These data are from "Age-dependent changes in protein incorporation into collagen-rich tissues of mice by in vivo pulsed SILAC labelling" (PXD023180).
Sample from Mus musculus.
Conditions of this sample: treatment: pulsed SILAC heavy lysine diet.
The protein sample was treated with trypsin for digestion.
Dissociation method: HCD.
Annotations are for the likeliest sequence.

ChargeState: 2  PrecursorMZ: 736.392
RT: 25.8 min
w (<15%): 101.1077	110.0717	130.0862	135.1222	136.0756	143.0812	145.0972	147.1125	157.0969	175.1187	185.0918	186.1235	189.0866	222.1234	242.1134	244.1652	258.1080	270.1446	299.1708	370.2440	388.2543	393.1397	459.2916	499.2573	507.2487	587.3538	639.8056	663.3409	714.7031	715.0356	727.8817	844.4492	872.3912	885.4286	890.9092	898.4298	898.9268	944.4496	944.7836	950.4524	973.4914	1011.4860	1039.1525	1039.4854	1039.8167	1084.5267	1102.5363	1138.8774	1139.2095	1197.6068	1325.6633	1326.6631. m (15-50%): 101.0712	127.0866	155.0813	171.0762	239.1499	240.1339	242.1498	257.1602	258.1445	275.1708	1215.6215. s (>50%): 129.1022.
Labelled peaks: imm. Q = 101.07 | a(1) = 101.11 | y(1)-H2O = 129.10 | y(1)-NH3 = 130.09 | y(1) = 147.11 | b(2)-H2O = 239.15 | b(2)-NH3 = 240.13 | b(2) = 257.16 | y(2)-NH3 = 258.14 | y(2) = 275.17 | b(3) = 370.24 | y(3) = 388.25 | y(4) = 459.29 | b(8)++ = 507.25 | y(5) = 587.35 | b(11)++ = 663.34 | parent-NH3++ = 727.88 | y(7) = 844.45 | b(7) = 885.43 | y(8) = 973.49 | b(9) = 1084.53 | y(9) = 1102.54 | b(10) = 1197.61 | y(10) = 1215.62 | b(11) = 1325.66 | b(11) 13C = 1326.66
Potential peptides:
1. KQLEEEQQALQK, probability 0.99
Molecular formula: C62H106N18O23; Calculated monoisotopic mass: 1470.7678 Da; Explained intensity: 54%; Backbone bonds with an ion: 9 of 11; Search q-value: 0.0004; Protein: Tropomyosin beta chain (Tpm2, P58774); Organism: Mus musculus; Neutral mass: 1470.769 Da; Order not fixed by the main ion series: K1-Q2, E6-Q7